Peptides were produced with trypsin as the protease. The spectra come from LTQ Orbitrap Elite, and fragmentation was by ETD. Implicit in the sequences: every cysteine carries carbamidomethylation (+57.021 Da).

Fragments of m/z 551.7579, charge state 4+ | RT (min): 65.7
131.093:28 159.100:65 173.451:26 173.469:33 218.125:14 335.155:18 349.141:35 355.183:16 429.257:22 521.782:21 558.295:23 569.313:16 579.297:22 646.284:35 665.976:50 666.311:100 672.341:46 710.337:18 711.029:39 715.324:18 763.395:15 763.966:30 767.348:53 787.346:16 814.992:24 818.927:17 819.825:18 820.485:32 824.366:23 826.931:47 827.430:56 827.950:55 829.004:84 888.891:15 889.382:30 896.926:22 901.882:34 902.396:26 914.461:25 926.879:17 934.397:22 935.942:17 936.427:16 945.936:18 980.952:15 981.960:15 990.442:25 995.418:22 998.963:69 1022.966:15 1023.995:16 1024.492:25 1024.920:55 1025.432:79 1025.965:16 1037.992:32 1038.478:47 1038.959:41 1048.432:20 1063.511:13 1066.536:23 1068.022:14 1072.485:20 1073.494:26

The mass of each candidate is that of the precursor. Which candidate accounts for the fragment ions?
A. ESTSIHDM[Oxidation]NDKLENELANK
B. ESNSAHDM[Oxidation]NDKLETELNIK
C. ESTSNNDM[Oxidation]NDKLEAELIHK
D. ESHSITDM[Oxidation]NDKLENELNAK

ESTSIHDM[Oxidation]NDKLENELANK, option A. Totals of matched c and z ions: 17 for A, 1 for B, 3 for C and 14 for D.

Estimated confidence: 99%
Annotated peaks: c13^2 767.348 | c6 672.341 | c11^2 646.284 | z1 131.093 | z8 914.461 | c14^2 824.366 | z5 558.295 | z10^2 579.297 | z4 429.257 | c8 934.397 | z9^2 521.782 | c9 1048.432 | c3 335.155 | z16^2 935.942 | c7 787.346 | c15^2 888.891 | c17^2 980.952